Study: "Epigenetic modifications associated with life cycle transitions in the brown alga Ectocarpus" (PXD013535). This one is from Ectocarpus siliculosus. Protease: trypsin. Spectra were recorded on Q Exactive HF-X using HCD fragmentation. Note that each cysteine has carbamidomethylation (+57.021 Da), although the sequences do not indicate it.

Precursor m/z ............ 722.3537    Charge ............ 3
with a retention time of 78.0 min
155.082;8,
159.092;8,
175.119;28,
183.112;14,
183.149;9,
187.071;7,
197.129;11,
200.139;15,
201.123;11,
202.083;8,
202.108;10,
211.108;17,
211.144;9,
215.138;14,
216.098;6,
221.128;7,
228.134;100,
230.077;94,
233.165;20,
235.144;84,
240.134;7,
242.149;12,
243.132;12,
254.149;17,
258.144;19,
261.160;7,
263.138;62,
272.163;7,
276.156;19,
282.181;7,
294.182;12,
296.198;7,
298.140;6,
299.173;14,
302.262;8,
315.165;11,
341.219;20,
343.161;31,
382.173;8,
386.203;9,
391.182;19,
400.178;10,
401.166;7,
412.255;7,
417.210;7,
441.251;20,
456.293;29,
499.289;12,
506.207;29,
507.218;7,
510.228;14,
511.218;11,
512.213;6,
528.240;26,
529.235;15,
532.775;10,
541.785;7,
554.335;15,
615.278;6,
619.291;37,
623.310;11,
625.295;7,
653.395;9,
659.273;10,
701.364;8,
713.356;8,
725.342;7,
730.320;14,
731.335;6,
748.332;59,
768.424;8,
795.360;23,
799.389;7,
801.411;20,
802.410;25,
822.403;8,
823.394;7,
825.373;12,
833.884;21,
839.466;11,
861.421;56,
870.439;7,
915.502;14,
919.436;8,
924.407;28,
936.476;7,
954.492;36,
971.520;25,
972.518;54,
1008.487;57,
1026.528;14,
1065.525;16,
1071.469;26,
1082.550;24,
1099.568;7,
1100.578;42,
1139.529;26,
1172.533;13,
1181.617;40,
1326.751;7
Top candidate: LNIASPGTGSQMFIEIDDEK
Confidence in the match: 0.99
Modifications: none
Calculated mass: 2164.0358 Da
Mass error: +1.6 ppm
Intensity explained: 36%
Cleavages seen: 12 of 19
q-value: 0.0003
From protein: 40S ribosomal protein S6 (Esi_0861_0003, D7G827)
Taxon: Ectocarpus siliculosus
Interpreted peaks: 276.156 y2 +EK; 391.182 y3 +D; 506.207 y4 +D; 619.291 y5 +I; 748.332 y6 +E; 861.421 y7 +I; 1008.487 y8 +F; 1139.529 y9 +M; 833.884 y15^2; 228.134 b2 +LN; 341.219 b3 +I; 412.255 b4 +A; 499.289 b5 +S; 1026.528 b11; 258.144 y2-18; 730.320 y6-18; 625.295 y10-18^2; 825.373 y15-17^2; 211.108 b2-17; 200.139 a2; 216.098 int GTG; 254.149 int IAS-18; 272.163 int IAS; 299.173 int NIA; 343.161 int SPGT; 386.203 int NIAS; 528.240 int PGTGSQ